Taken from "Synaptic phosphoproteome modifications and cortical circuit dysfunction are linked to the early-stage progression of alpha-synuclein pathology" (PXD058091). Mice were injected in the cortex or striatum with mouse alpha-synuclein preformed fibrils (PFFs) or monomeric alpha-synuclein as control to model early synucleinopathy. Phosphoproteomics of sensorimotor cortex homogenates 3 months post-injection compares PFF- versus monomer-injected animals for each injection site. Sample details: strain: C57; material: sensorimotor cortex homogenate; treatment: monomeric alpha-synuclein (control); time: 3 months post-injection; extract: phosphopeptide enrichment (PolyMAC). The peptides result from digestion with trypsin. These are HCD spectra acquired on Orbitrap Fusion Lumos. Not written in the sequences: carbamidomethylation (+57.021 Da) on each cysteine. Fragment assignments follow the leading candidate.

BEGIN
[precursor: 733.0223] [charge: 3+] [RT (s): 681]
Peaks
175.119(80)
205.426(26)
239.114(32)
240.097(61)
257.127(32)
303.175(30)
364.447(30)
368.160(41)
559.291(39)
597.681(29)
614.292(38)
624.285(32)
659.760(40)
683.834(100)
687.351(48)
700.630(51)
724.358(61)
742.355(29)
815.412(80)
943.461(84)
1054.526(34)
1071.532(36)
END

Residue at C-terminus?
R, arginine.

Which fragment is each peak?
175.119: y1+ +R, 303.175: y2+ +Q, 559.291: y4+ +QQ, 687.351: y5+ +Q, 815.412: y6+ +Q, 943.461: y7+ +Q, 1071.532: y8+ +Q, 614.292: b5+, 742.355: b6+ +Q

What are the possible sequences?
1) YPPQQQQQQQQQQQQQR (prob. 0.99)